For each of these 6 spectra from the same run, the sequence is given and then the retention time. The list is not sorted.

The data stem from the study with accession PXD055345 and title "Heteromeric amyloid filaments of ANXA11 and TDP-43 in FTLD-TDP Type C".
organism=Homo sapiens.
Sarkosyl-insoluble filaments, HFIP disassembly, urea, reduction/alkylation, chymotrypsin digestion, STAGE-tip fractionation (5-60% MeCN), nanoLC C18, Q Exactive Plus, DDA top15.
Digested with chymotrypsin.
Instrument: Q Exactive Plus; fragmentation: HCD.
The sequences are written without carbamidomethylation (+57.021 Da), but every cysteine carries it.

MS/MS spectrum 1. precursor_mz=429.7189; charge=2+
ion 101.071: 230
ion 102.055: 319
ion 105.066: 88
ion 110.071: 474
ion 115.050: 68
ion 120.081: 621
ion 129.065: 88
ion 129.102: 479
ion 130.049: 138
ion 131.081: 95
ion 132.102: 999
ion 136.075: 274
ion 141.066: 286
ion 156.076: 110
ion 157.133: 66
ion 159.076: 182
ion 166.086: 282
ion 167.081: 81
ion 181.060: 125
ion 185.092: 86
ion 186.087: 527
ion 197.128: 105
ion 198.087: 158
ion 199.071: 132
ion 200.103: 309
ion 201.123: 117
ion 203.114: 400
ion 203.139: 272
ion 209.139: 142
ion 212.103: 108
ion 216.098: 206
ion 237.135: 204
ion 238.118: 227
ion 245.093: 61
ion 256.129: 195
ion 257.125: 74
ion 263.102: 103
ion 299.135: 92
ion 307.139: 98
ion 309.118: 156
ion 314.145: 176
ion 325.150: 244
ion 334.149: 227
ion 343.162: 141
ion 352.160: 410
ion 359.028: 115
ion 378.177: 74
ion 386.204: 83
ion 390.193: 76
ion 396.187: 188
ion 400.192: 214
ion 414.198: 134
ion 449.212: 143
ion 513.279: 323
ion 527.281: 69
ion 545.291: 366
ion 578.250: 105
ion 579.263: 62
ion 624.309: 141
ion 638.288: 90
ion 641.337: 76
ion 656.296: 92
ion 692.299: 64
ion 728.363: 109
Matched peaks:
  132.102 y1 +L
  203.139 y2 +A
  545.291 y6
  115.050 b2 +GG
  186.087 b3 +A
  314.145 b4 +Q
  656.296 b8
  527.281 y6-H2O
  638.288 b8-H2O
  238.118 PSA-H2O internal
  256.129 PSA internal
  257.125 GAQ internal
  343.162 PSAS internal
  414.198 PSASA internal
  101.071 immonium Q
Top hit: GGAQPSASAL [99%]
Eluted at 33.5 min

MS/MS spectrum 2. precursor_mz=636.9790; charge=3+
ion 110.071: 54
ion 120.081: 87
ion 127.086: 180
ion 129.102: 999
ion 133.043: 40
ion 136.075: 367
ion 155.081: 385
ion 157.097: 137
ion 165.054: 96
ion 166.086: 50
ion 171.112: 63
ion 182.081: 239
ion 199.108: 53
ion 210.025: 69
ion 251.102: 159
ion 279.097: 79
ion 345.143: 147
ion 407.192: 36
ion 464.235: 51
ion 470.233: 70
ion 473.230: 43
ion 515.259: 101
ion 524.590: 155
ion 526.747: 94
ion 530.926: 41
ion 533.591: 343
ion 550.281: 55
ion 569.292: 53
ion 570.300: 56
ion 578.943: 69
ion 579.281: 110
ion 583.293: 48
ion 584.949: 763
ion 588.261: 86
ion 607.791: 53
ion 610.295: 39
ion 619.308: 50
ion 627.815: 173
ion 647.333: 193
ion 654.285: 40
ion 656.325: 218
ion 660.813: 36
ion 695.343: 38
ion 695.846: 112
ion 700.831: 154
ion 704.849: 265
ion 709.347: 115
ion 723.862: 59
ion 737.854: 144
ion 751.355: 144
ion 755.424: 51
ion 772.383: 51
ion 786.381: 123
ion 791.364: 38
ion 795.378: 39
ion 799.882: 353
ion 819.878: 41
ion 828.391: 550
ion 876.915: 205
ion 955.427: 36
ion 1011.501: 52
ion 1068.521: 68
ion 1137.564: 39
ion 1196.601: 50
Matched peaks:
  182.081 y1 +Y
  345.143 y2 +Y
  588.261 y4 +KD
  550.281 y9++
  607.791 y10++ +D
  700.831 y11++ +W
  751.355 y12++ +T
  799.882 y13++ +P
  828.391 y14++ +G
  876.915 y15++ +P
  584.949 y15+++
  157.097 b2 +GV
  695.343 b7
  791.364 y13-NH3++
  819.878 y14-NH3++
  129.102 a2
  127.086 PG-CO internal
  155.081 PG internal
  171.112 PT-CO internal
  199.108 PT internal
  251.102 DY-CO internal
  279.097 DY internal
  407.192 KDY internal
  654.285 PGPTWD internal
  136.075 immonium Y
Top hit: GVPGPTWDRGANLKDYY [99%]
Eluted at 79.6 min

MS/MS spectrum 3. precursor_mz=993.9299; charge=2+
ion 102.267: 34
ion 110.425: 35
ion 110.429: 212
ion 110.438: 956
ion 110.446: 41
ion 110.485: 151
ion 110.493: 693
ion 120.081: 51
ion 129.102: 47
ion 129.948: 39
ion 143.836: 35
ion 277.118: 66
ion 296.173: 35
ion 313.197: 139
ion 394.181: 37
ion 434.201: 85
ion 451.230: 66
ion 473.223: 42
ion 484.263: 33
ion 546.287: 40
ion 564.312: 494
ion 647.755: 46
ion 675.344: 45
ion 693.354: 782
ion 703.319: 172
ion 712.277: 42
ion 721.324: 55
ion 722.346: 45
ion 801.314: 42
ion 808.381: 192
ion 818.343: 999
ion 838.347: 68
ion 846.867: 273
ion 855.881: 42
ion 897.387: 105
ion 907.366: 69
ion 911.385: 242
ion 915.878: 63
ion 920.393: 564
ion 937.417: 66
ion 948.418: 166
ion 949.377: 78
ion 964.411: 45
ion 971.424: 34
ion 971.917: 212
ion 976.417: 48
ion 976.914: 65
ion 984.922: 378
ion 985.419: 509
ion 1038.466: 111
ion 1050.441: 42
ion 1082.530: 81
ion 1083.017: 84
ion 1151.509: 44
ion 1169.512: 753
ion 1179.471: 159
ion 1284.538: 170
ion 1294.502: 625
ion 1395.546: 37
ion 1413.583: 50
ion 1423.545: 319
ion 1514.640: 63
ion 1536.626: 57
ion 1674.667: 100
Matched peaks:
  451.230 y3 +REF
  564.312 y4 +L
  693.354 y5 +E
  808.381 y6 +D
  937.417 y7 +E
  1038.466 y8 +T
  1169.512 y9 +M
  1284.538 y10 +D
  1413.583 y11 +E
  1514.640 y12 +T
  1674.667 y13 +C
  915.878 y14++ +R
  313.197 b3 +VGR
  473.223 b4 +C
  703.319 b6 +TE
  818.343 b7 +D
  949.377 b8 +M
  1050.441 b9 +T
  1179.471 b10 +E
  1294.502 b11 +D
  647.755 b11++
  1423.545 b12 +E
  712.277 b12++
  1536.626 b13 +L
  846.867 b14++ +R
  911.385 b15++ +E
  277.118 y2-H2O
  434.201 y3-NH3
  675.344 y5-H2O
  920.393 y7-NH3
  1151.509 y9-H2O
  907.366 y14-NH3++
  296.173 b3-NH3
  801.314 b7-NH3
  838.347 b14-NH3++
  129.102 a2
  1395.546 a12
  984.922 precursor-H2O++
  985.419 precursor-NH3++
  120.081 immonium F
Top hit: VGRCTEDMTEDELREF [99%]
Eluted at 70.6 min

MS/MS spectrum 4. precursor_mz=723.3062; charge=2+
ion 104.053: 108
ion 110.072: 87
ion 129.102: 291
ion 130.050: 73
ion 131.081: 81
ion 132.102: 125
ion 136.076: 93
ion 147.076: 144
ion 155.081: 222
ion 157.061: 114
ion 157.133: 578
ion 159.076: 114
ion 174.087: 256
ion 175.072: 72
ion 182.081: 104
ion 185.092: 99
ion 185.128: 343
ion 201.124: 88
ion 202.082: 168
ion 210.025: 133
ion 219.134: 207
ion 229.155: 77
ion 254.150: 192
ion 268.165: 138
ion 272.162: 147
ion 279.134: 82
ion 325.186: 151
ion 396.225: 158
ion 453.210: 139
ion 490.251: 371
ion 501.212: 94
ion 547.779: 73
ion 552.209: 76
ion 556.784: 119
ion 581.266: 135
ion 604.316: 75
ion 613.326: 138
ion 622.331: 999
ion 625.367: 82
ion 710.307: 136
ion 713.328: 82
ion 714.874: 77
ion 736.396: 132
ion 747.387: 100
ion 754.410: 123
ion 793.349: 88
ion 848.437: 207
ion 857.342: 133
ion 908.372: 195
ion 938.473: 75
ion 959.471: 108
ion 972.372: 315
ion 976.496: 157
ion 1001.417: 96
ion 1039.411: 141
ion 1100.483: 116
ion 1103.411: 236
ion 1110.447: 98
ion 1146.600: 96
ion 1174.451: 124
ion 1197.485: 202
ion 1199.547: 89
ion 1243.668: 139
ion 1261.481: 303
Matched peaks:
  182.081 y1 +Y
  453.210 y3 +RD
  581.266 y4 +Q
  710.307 y5 +E
  857.342 y6 +M[Oxidation]
  972.372 y7 +D
  1103.411 y8 +M
  552.209 y8++
  1174.451 y9 +A
  1261.481 y10 +S
  185.128 b2 +AL
  272.162 b3 +S
  793.349 y6-CH4SO
  908.372 y7-CH4SO
  1039.411 y8-CH4SO
  1110.447 y9-CH4SO
  1197.485 y10-CH4SO
  254.150 b3-H2O
  325.186 b4-H2O
  157.133 a2
  104.053 immonium M
  136.076 immonium Y
Top hit: ALSAMDM[Oxidation]EQRDY [99%]
Eluted at 43.1 min

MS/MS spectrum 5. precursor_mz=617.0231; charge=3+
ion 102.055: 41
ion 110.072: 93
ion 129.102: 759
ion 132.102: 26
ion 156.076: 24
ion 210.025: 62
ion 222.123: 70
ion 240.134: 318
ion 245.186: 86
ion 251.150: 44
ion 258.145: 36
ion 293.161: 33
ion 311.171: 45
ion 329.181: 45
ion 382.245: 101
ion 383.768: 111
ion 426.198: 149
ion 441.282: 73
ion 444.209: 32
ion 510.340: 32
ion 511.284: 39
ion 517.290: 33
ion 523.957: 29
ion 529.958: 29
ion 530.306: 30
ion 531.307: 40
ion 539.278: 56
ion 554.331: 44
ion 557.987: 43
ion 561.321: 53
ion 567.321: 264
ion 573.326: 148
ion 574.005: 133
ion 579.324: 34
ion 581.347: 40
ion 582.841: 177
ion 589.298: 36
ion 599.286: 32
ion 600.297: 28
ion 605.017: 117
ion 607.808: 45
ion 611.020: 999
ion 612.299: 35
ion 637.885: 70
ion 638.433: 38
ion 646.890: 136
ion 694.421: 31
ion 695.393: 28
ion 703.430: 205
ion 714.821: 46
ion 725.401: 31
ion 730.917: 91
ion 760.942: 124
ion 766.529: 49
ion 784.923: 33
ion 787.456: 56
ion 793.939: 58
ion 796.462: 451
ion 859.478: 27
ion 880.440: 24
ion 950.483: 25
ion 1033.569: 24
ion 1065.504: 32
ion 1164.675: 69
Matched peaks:
  132.102 y1 +L
  245.186 y2 +L
  382.245 y3 +H
  510.340 y4 +K
  638.433 y5 +K
  766.529 y6 +K
  383.768 y6++
  441.282 y7++ +D
  554.331 y9++ +PE
  1164.675 y10 +G
  582.841 y10++
  646.890 y11++ +K
  703.430 y12++ +I
  760.942 y13++ +D
  796.462 y14++ +A
  531.307 y14+++
  574.005 y15+++ +K
  258.145 b2 +EK
  329.181 b3 +A
  444.209 b4 +D
  859.478 b15++
  637.885 y11-H2O++
  694.421 y12-H2O++
  787.456 y14-H2O++
  240.134 b2-H2O
  311.171 b3-H2O
  426.198 b4-H2O
  539.278 b5-H2O
  725.401 b13-H2O++
  793.939 b14-H2O++
  102.055 a1
  611.020 precursor-H2O+++
  251.150 HL internal
  110.072 immonium H
Top hit: EKADIKGPEDKKKHLL [99%]
Eluted at 18.6 min

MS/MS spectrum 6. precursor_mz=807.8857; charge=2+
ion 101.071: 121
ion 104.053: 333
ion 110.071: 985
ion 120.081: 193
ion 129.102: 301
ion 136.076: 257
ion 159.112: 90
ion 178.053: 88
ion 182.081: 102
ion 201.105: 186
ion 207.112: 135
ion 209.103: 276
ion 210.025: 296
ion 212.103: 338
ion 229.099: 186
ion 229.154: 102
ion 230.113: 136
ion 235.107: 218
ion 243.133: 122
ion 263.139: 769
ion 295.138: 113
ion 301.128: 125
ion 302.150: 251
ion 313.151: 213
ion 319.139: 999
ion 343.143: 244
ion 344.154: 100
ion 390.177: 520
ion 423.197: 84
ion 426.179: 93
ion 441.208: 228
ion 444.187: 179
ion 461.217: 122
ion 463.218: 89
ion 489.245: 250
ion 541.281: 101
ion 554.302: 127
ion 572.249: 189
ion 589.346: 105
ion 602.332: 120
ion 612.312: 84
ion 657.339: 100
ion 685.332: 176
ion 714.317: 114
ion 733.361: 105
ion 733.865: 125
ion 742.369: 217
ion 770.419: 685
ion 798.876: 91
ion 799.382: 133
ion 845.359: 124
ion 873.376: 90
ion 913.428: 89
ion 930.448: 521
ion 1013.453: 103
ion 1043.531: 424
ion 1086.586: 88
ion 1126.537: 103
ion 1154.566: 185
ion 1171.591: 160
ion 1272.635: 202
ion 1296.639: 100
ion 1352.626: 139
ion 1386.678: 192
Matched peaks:
  182.081 y1 +Y
  319.139 y2 +H
  390.177 y3 +A
  489.245 y4 +V
  602.332 y5 +L
  770.419 y7 +PA
  930.448 y8 +C
  1043.531 y9 +L
  1171.591 y10 +Q
  1272.635 y11 +T
  1386.678 y12 +N
  742.369 y13++ +P
  229.099 b2 +MP
  343.143 b3 +N
  444.187 b4 +T
  572.249 b5 +Q
  685.332 b6 +L
  845.359 b7 +C
  1013.453 b9 +PA
  1126.537 b10 +L
  1296.639 b12 +VA
  301.128 y2-H2O
  1154.566 y10-NH3
  733.361 y13-H2O++
  426.179 b4-H2O
  201.105 a2
  657.339 a6
  799.382 precursor-NH3++
  209.103 AH internal
  212.103 PN internal
  230.113 TQ internal
  295.138 PNT-H2O internal
  313.151 PNT internal
  344.154 NTQ internal
  441.208 PNTQ internal
  589.346 PALVAH internal
  714.317 PNTQLC internal
  101.071 immonium Q
  104.053 immonium M
  110.071 immonium H
  136.076 immonium Y
  733.865 y13-H2O++ isotope
Top hit: MPNTQLCPALVAHY [90%]
Eluted at 84.9 min